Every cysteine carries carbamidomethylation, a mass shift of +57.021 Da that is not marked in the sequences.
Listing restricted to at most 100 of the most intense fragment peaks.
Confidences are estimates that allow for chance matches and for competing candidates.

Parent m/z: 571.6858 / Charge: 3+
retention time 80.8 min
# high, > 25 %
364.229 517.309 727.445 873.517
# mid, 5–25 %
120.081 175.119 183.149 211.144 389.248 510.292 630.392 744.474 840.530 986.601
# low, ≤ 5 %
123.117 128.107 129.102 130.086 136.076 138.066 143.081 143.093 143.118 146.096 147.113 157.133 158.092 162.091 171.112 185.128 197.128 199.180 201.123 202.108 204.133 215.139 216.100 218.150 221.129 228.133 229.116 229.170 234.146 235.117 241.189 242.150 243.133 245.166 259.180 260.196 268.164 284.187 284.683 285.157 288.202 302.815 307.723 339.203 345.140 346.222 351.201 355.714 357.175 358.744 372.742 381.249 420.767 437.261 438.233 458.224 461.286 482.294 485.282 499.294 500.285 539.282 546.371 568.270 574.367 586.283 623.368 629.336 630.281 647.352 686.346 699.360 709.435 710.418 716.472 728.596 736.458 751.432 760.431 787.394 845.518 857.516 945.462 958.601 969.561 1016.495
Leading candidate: LLHPLGIELPLQTLR
How sure: 0.99
Competing matches: none
Modifications: none; Chemical formula: C80H137N21O20; Share of listed intensity explained: 74%; Cleavages seen: 11 of 14; Organism: Mus musculus; Precursor neutral mass: 1712.036 Da
Annotated peaks: y6+ at 727.445 | b3+ at 364.229 | b8+ at 873.517 | y4+ at 517.309 | y5+ at 630.392 | PL-CO internal at 183.149 | b7+ at 744.474 | y1+ at 175.119 | PL internal at 211.144 | b9+ at 986.601 | PLGIE internal at 510.292 | y3+ at 389.248 | y7+ at 840.530 | a8+ at 845.518 | PLQ internal at 339.203 | y4-NH3+ at 500.285 | LQ internal at 242.150 | TL internal at 215.139 | PLG internal at 268.164 | y2+ at 288.202 | b5+ at 574.367 | y6-NH3+ at 710.418 | y8+ at 969.561 | TL-H2O internal at 197.128 | HP internal at 235.117 | PLGI internal at 381.249 | y4-H2O+ at 499.294 | a9+ at 958.601 | a2+ at 199.180 | LG-CO internal at 143.118 | y7++ at 420.767 | b4+ at 461.286 | b8++ at 437.261 | y1-NH3+ at 158.092 | LG internal at 171.112 | y6-NH3++ at 355.714 | IE internal at 243.133 | b7++ at 372.742 | y6-H2O+ at 709.435 | b3-H2O+ at 346.222 | a5+ at 546.371

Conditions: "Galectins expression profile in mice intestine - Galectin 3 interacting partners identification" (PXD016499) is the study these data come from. The sample is from Mus musculus. Digest: trypsin. The technique used to fragment the peptides was HCD.